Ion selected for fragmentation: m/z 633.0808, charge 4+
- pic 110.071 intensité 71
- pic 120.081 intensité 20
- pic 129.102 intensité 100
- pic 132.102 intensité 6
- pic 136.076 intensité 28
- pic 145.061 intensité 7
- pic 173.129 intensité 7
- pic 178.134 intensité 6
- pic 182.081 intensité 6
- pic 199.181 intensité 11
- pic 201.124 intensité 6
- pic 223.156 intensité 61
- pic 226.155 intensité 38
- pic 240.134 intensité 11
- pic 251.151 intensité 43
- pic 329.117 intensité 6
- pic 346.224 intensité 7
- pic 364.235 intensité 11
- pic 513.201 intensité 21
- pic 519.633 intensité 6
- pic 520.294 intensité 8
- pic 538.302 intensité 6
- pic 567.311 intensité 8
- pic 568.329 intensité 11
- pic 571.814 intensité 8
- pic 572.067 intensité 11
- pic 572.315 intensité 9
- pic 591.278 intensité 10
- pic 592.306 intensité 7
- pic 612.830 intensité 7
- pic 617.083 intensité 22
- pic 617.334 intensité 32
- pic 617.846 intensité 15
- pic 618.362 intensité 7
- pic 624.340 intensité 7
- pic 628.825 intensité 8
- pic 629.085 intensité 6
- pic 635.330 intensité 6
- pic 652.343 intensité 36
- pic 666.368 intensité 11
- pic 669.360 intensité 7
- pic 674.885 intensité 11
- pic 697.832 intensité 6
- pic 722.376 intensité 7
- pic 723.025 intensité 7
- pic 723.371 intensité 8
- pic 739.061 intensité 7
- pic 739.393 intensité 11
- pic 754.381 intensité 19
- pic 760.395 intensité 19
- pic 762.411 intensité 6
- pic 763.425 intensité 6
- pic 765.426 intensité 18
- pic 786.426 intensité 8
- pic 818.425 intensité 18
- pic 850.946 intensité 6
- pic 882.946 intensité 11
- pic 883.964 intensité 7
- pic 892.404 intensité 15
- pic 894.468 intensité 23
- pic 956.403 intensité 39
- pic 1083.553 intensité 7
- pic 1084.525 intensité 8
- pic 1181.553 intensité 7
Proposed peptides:
* HIISSNLEKIVNPKGEEKPSM(ox)Y	99%
Modified residues: oxidation on M21
Molecular formula: C111H181N29O36S
Precursor error: -0.2 ppm
Bond coverage: 13 of 21
Protein match: Proteasome activator complex subunit 2 (PSME2, Q9UL46)
Protein's organism: Homo sapiens
Neutral mass: 2528.294 Da
Explained peaks:
110.071	imm H
136.076	imm Y
173.129	internal-IS-CO
182.081	y1
201.124	internal-IS
223.156	a2
226.155	internal-PK
251.151	b2
329.117	y2
346.224	b3-H2O
364.235	b3
513.201	y4
520.294	b5-H2O
538.302	b5
568.329	b10^2+
591.278	y10^2+
617.083	prec-CH4SO^4+
617.334	prec-CH4SO^4+ isotope
628.825	prec-NH3^4+
652.343	b6
666.368	b12-NH3^2+
669.360	internal-PKGEEK
674.885	b12^2+
697.832	y12^2+
722.376	y13-CH4SO^2+
754.381	y13^2+
760.395	y20^3+
765.426	b7
786.426	y14-CH4SO^2+
818.425	y14^2+
850.946	y15-CH4SO^2+
882.946	y15^2+
892.404	y8-CH4SO
894.468	b8
956.403	y8
1083.553	y19^2+
1181.553	y10

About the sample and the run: Organisms in this study: Escherichia coli and Homo sapiens. Experimental condition: strain: A549; material: cells. There was no protease digestion in this experiment. The spectra come from Orbitrap Exploris 480, and fragmentation was by HCD.